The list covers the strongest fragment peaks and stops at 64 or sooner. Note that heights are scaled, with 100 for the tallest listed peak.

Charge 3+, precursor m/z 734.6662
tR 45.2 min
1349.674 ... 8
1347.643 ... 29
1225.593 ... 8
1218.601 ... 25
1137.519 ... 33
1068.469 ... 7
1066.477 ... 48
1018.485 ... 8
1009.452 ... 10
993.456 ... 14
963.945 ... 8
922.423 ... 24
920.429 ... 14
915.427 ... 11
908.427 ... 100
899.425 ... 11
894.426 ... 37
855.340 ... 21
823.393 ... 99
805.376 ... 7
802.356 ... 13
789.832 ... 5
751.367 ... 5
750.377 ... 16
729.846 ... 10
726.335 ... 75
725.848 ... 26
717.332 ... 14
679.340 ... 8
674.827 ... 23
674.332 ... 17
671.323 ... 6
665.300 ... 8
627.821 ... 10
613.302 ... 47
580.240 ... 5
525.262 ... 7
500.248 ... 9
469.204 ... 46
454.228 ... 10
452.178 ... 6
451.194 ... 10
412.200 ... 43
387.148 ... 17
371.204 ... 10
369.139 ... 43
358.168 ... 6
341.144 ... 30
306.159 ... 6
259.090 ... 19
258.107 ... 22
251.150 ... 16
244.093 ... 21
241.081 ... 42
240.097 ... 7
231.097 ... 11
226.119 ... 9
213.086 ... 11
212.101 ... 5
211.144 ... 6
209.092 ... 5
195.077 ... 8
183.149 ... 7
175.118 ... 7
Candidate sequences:
- EEQPGADQPLAGDAPPEEHSK (high, 99%)
Molecular formula: C92H140N26O37
Mass error: -4.8 ppm
Matched intensity: 69%
Bonds covered: 11 of 20
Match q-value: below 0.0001
Neutral mass: 2200.977 Da
Order not fixed by the main ion series: P4-Q8, P9-L10, P16-E17, H19-K21
Matched peaks: 908.43: y18^2; 823.39: y7; 726.34: y6; 1066.48: y10; 469.20: int PGADQ; 369.14: b3-18; 412.20: y7^2; 241.08: b2-18; 894.43: y8; 1137.52: y11; 341.14: int DQP; 1347.64: y13; 258.11: int EQ; 244.09: int DQ; 855.34: b8; 259.09: b2; 674.33: y13^2; 387.15: b3; 899.43: y18-18^2; 231.10: a2; 371.20: y3; 1009.45: y9; 729.85: y14-17^2; 454.23: int DQPL; 226.12: int QP; 500.25: y4; 963.95: y19-17^2; 525.26: int PLAGDA; 183.15: int PL-28; 240.10: int EQ-18; 805.38: y7-18; 211.14: int PL

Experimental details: The sample was obtained from Cricetulus griseus. The sample: strain: CHO-K1 (monoclonal antibody producing); material: cells; medium: SFM-II; treatment: temperature shift to 31 °C. Enzyme: trypsin. The mass spectrometer used was Orbitrap Eclipse, with HCD as the fragmentation method.